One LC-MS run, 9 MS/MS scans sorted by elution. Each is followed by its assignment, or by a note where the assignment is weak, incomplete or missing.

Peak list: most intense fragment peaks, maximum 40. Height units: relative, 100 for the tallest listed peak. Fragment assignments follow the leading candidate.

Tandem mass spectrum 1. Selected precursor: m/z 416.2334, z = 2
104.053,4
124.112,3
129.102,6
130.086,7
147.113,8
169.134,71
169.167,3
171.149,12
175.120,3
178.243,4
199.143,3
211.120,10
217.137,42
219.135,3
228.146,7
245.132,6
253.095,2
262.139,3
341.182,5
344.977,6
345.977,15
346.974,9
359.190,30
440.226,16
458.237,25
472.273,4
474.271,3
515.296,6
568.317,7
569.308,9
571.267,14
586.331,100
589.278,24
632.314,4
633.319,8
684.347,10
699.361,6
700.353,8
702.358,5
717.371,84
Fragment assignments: 147.113 is y1; 262.139 is y2; 359.190 is y3; 515.296 is y4; 586.331 is y5; 717.371 is y6; 245.132 is b2; 472.273 is b4; 684.347 is b6; 129.102 is y1-H2O; 130.086 is y1-NH3; 341.182 is y3-H2O; 568.317 is y5-H2O; 569.308 is y5-NH3; 699.361 is y6-H2O; 700.353 is y6-NH3; 217.137 is a2; 228.146 is int. AR; 440.226 is int. ARPD; 104.053 is immonium M
ID: LMARPDK selected as M+1 (99%)
PTMs: none
Calculated mass: 829.4480 Da

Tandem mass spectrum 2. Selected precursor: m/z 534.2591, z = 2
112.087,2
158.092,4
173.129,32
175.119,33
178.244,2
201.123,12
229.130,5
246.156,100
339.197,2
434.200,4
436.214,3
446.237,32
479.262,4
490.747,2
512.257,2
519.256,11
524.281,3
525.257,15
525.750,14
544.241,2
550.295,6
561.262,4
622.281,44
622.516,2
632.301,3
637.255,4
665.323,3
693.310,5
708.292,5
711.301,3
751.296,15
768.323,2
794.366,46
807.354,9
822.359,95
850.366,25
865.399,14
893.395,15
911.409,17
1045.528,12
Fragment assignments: no ion series assigned
ID: unidentified

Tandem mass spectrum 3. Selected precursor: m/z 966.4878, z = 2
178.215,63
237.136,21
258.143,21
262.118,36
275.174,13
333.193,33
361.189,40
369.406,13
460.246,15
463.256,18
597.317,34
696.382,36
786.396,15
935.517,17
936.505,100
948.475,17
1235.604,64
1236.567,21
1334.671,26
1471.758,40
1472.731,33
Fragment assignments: 275.174 is y2; 463.256 is y4; 1235.604 is y11; 1334.671 is y12; 262.118 is b3; 361.189 is b4; 597.317 is b6; 696.382 is b7; 258.143 is y2-NH3; 333.193 is a4; 237.136 is int. VH
ID: GGFVVHVTNSNNIESTQK selected as M+1 (90%)
PTMs: none
Calculated mass: 1929.9545 Da

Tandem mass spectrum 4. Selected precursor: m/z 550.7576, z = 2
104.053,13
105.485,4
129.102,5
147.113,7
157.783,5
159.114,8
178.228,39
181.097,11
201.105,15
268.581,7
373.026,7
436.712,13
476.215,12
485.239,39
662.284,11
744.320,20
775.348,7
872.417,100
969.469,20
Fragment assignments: 147.113 is y1; 662.284 is y6; 872.417 is y8; 436.712 is y8(2+); 969.469 is y9; 485.239 is y9(2+); 129.102 is y1-H2O; 201.105 is a2; 104.053 is immonium M
ID: MPPLADYSGK + a sodium ion in place of a proton (+21.982 Da) (site open) (90%)

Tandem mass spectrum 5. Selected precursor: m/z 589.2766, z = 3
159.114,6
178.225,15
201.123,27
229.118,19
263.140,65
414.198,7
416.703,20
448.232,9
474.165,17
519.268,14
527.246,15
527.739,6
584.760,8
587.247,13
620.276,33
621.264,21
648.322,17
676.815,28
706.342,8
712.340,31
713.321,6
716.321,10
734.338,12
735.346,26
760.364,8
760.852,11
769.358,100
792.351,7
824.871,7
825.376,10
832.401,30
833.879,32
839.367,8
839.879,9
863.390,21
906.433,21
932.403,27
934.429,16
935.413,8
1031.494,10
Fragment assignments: 448.232 is y3; 519.268 is y4; 648.322 is y5; 735.346 is y6; 832.401 is y7; 416.703 is y7(2+); 584.760 is y11(2+); 620.276 is y12(2+); 676.815 is y13(2+); 712.340 is y14(2+); 769.358 is y15(2+); 833.879 is y16(2+); 229.118 is b2; 414.198 is b4; 792.351 is b8; 863.390 is b9; 934.429 is b10; 1031.494 is b11; 760.364 is y15-H2O(2+); 760.852 is y15-NH3(2+); 824.871 is y16-H2O(2+); 825.376 is y16-NH3(2+); 201.123 is a2; 906.433 is a10
ID: VENAIADGAAPSEAWSR with a sodium ion in place of a proton (+21.982 Da) (unlocalised) (90%)

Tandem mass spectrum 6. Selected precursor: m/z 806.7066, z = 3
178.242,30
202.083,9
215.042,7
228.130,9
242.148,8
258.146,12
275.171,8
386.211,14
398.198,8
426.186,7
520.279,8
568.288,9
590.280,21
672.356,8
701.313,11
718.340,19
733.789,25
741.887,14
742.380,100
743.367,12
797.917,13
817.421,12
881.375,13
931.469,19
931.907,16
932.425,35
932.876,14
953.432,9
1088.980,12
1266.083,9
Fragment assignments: 275.171 is y2; 590.280 is y5; 718.340 is y6; 881.375 is y16(2+); 931.907 is y17(2+); 1088.980 is y20(2+); 242.148 is b3; 258.146 is y2-NH3; 386.211 is y3-H2O; 701.313 is y6-NH3
ID: AGISNLTGYEDSGSVNIQGEEQK with a sodium ion in place of a proton (+21.982 Da); the site is not settled (40%) / none of these (60%)

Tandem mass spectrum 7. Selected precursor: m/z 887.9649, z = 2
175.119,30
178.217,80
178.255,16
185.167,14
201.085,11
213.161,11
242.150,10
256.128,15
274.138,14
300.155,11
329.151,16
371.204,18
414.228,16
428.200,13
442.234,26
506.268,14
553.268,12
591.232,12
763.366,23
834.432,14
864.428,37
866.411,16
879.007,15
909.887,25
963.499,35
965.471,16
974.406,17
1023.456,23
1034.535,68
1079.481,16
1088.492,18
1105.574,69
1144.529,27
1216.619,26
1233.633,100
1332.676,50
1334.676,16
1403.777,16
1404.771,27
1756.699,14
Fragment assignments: 175.119 is y1; 506.268 is y4; 763.366 is y6; 864.428 is y7; 963.499 is y8; 1034.535 is y9; 1105.574 is y10; 1233.633 is y11; 1332.676 is y12; 242.150 is b3; 442.234 is b5; 1216.619 is y11-NH3; 300.155 is int. GIE
ID: AGIEAVQAAVTQEMTVR selected as M+1 (99%)
PTMs: none
Calculated mass: 1772.9091 Da

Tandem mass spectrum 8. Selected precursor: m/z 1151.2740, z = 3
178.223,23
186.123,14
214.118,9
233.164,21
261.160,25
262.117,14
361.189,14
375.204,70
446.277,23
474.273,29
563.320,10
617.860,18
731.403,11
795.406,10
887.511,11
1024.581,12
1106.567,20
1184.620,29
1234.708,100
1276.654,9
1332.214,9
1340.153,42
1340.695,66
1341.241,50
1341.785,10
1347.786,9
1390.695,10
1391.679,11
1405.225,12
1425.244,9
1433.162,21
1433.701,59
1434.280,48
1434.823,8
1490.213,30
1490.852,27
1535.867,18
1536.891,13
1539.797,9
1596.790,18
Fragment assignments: 563.320 is y5; 731.403 is y7; 887.511 is y8; 1024.581 is y9; 1234.708 is y11; 617.860 is y11(2+); 1347.786 is y12; 1535.867 is y14; 261.160 is b2; 375.204 is b3; 474.273 is b4; 795.406 is b7; 1106.567 is b10; 1390.695 is b13; 233.164 is a2; 446.277 is a4; 361.189 is int. FNV
ID: IFNVLGEPVDNLGPVNSESTLPIHRPAPAFTK plus a sodium ion in place of a proton (+21.982 Da), site not determined (40%) / none of these (60%)

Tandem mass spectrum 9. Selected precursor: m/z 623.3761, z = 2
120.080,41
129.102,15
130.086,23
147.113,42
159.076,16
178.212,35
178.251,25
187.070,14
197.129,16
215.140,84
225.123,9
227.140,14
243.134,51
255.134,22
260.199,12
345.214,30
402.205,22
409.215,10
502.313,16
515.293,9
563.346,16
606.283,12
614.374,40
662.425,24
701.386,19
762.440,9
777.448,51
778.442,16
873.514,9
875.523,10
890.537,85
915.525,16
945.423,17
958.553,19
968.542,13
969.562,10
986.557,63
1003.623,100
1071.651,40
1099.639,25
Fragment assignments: no ion series assigned
ID: unassigned

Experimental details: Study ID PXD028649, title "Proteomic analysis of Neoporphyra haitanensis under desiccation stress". Species: Pyropia haitanensis. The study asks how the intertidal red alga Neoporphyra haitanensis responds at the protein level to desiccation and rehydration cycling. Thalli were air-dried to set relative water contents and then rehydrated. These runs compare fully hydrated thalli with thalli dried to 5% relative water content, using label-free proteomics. Recorded for this sample: material: thalli; treatment: desiccation to 5% relative water content. Digestion: trypsin. Spectra from Orbitrap Fusion Lumos, fragmentation method HCD.